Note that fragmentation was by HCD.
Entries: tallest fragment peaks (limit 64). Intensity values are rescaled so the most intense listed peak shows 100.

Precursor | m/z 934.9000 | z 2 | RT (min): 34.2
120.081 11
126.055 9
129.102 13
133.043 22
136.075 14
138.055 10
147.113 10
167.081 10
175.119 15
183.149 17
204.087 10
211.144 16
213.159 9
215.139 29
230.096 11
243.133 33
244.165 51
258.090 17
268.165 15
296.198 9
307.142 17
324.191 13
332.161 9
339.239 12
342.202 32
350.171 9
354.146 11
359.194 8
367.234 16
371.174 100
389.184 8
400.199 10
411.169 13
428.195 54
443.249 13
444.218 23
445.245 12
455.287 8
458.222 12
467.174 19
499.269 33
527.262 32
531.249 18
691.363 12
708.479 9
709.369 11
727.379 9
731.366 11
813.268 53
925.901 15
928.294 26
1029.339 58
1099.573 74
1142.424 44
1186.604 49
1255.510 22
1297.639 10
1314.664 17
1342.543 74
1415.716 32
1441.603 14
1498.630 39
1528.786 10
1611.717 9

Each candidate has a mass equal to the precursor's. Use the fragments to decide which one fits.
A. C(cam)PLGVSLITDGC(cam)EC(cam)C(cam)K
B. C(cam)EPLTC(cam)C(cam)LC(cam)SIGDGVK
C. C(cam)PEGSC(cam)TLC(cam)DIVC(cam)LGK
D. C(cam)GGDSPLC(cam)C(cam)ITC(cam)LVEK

(A)
Matching b and y ions: 17 for A, 1 for B, 3 for C and 1 for D.

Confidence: 0.99
Fragment matches:
* 129.102 = y1-H2O+
* 133.043 = a1+
* 147.113 = y1+
* 183.149 = int(PL-CO)
* 211.144 = int(PL)
* 215.139 = int(IT)
* 230.096 = a2+
* 258.090 = b2+
* 268.165 = int(PLG)
* 307.142 = y2+
* 367.234 = int(PLGV)
* 371.174 = b3+
* 400.199 = a4+
* 428.195 = b4+
* 443.249 = int(LITD)
* 467.174 = y3+
* 499.269 = a5+
* 527.262 = b5+
* 709.369 = b7-H2O+
* 727.379 = b7+
* 813.268 = y6+
* 925.901 = precursor-H2O++
* 928.294 = y7+
* 1029.339 = y8+
* 1142.424 = y9+
* 1255.510 = y10+
* 1342.543 = y11+
* 1441.603 = y12+
* 1498.630 = y13+
* 1611.717 = y14+